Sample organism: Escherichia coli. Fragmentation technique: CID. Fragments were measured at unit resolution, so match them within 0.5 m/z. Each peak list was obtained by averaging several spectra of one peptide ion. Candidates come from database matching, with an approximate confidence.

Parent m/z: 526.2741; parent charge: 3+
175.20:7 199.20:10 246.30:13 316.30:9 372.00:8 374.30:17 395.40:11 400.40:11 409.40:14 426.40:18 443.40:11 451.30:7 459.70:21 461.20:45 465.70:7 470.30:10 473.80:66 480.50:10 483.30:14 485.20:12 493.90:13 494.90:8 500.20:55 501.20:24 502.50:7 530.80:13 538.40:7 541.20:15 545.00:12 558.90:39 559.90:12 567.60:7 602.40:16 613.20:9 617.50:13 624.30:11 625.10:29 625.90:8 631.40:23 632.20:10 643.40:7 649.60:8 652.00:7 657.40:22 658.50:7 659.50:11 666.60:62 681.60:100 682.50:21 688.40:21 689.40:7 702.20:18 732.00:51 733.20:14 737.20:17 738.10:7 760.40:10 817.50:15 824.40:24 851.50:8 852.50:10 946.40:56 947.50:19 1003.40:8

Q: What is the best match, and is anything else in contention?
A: AREIAFEELGSQAR
Confidence: 99%

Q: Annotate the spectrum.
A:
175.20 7 y1
199.20 10 none
246.30 13 y2
316.30 9 y6 2+
372.00 8 none
374.30 17 y3
395.40 11 none
400.40 11 b7-H2O 2+
409.40 14 b7 2+
426.40 18 none
443.40 11 none
451.30 7 none
459.70 21 none
461.20 45 y4
465.70 7 none
470.30 10 b4
473.80 66 b8 2+
480.50 10 none
483.30 14 none
485.20 12 none
493.90 13 none
494.90 8 none
500.20 55 none
501.20 24 none
502.50 7 none
530.80 13 none
538.40 7 none
541.20 15 b5
545.00 12 none
558.90 39 b10 2+
559.90 12 none
567.60 7 none
602.40 16 none
613.20 9 none
617.50 13 none
624.30 11 none
625.10 29 none
625.90 8 none
631.40 23 y6
632.20 10 none
643.40 7 none
649.60 8 none
652.00 7 none
657.40 22 b12-H2O 2+
658.50 7 none
659.50 11 none
666.60 62 b12 2+
681.60 100 none
682.50 21 none
688.40 21 b6
689.40 7 b6 iso1
702.20 18 b13 2+
732.00 51 none
733.20 14 none
737.20 17 none
738.10 7 none
760.40 10 y7
817.50 15 b7
824.40 24 none
851.50 8 none
852.50 10 none
946.40 56 b8
947.50 19 b8 iso1
1003.40 8 none

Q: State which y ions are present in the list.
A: y1, y2, y3, y4, y6 and y7.

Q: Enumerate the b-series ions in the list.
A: b4, b5, b6, b7, b8, b10, b12 and b13.

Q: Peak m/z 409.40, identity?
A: Ion: b7 2+. m/z: 409.40. Corresponds to the first 7 residues (AREIAFE), charge 2+.

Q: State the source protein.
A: UPF0145 protein YbjQ (ybjQ, P0A8C1), residues 57 to 70.